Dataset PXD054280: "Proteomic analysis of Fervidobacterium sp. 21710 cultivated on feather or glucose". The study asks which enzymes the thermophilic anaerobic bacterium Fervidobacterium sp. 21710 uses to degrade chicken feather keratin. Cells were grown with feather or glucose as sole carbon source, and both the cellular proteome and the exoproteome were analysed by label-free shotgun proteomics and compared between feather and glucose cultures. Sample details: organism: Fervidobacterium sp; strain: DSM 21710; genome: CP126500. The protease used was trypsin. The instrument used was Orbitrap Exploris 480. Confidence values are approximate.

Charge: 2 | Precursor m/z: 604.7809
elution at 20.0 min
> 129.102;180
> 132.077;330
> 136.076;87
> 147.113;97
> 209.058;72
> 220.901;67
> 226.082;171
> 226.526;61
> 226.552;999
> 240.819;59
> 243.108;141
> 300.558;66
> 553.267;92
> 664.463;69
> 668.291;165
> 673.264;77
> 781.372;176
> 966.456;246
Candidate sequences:
1. NQGQLDDYQK	very high, 99%
Chemical formula: C50H77N15O20
Precursor error: +0.3 ppm
Explained intensity: 43%
Bonds covered: 5 of 9
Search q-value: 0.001
Annotated peaks:
> 129.102;180 y1-18
> 132.077;330 n/a
> 136.076;87 immonium Y
> 147.113;97 y1
> 209.058;72 n/a
> 220.901;67 n/a
> 226.082;171 b2-17
> 226.526;61 n/a
> 226.552;999 n/a
> 240.819;59 n/a
> 243.108;141 b2
> 300.558;66 n/a
> 553.267;92 y4
> 664.463;69 n/a
> 668.291;165 y5
> 673.264;77 n/a
> 781.372;176 y6
> 966.456;246 y8